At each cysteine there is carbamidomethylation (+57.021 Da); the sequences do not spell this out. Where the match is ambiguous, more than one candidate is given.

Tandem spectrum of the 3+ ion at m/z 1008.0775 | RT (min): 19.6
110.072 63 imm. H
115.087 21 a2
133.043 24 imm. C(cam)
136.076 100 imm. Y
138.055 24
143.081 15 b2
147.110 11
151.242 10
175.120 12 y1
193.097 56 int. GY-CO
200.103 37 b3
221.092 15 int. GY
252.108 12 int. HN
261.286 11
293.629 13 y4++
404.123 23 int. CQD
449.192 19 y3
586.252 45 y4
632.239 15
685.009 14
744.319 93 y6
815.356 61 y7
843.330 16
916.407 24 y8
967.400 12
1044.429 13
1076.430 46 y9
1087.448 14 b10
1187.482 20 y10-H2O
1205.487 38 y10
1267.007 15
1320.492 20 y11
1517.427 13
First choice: AAGYEQSEHNVCQDIDECTAGTHNCR
Confidence: fairly high
Next best: none close
Monoisotopic mass: 3021.2036 Da; Precursor error: +2.3 ppm; Backbone bonds with an ion: 12 of 25; Protein: EGF-containing fibulin-like extracellular matrix protein 1 (EFEMP1, Q12805); Residues: 160-185; Protein's organism: Homo sapiens; Residues whose order the peaks leave open: Y4-N10, V11-I15, G21-T22, N24-C25

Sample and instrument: The sample derives from Homo sapiens. Which fragmentation method? HCD.